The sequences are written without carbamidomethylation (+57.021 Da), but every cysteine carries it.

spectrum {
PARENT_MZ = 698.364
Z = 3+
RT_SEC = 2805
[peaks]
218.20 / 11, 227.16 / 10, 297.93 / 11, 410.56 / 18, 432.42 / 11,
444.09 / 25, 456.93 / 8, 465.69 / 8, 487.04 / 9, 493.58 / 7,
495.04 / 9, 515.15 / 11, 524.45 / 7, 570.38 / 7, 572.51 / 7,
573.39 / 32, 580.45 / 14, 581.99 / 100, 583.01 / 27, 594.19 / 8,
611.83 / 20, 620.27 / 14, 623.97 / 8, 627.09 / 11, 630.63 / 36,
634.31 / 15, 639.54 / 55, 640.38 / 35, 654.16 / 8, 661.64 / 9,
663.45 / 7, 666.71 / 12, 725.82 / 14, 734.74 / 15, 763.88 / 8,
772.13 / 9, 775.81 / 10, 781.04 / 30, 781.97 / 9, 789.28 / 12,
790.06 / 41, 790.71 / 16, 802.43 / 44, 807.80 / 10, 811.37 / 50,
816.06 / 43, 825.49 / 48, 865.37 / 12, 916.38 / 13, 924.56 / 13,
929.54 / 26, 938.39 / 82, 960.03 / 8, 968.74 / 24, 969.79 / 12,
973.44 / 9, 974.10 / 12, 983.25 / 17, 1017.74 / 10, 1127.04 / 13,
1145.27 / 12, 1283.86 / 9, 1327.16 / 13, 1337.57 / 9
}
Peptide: RPLRPQVVTDDDGQ(+0.98)APEAK
Estimated confidence: likely, 75%
Also possible: RPLRPQ(+0.98)VVTDDDGQAPEAK (unlikely, 5%); other (unlikely, 20%)
Source protein: Adipocyte plasma membrane-associated protein (APMAP, Q9HDC9); Taxon: Homo sapiens; Neutral mass: 2092.070 Da
Peaks accounted for under the best match: 218.20 = y2+, 444.09 = y4+, 515.15 = y5+, 816.06 = y8+, 623.97 = y12++, 968.74 = y18++, 620.27 = b5+, 524.45 = b9++, 581.99 = b10++, 639.54 = b11++, 725.82 = b13++, 790.06 = b14++, 825.49 = b15++, 938.39 = b17++, 974.10 = b18++, 627.09 = y6-NH3+, 456.93 = y9-H2O++, 570.38 = y16-H2O+++, 960.03 = y18-H2O++, 929.54 = b17-H2O++ or b8-NH3+

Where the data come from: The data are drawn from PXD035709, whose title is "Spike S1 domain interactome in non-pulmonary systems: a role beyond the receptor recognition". Taxon: Homo sapiens. The sample: strain: HK-2 (kidney); material: cell membrane protein extract; treatment: pre-clearing control (naked protein G beads); extract: protein G bead eluate (5% SDS). Peptides were generated by digestion with trypsin. Spectra from LTQ, fragmentation method CID. Fragments were measured at unit resolution, so match them within 0.5 m/z.